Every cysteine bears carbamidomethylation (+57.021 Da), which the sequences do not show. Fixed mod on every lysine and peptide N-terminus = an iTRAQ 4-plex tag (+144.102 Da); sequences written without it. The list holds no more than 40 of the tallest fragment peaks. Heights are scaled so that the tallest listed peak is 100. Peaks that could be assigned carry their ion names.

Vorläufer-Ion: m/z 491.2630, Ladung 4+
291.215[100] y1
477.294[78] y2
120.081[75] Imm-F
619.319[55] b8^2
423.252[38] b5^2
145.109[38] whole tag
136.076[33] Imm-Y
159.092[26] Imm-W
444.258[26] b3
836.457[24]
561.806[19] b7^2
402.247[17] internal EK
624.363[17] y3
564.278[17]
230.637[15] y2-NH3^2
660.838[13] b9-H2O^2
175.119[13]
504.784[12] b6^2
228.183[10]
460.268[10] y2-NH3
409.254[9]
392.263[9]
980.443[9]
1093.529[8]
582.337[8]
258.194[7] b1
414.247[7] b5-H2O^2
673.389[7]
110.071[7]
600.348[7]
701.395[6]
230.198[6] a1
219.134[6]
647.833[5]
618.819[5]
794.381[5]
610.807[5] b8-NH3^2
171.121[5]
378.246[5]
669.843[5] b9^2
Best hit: IADEKYNDTFWK (firm, 99%)
Modifications: only the fixed ones
Molecular formula: C83[13C]9H136N19[15N]3O25
Precursor error: -1.6 ppm
Backbone bonds with an ion: 9 of 11

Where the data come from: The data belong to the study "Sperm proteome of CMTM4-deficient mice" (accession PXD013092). The sample material stems from Mus musculus. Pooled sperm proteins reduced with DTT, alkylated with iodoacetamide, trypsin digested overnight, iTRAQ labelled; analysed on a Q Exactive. The sample: material: sperm; itraq mix: Cmtm4 knockout and wild type. Proteolytic enzyme: trypsin. MS used: Q Exactive.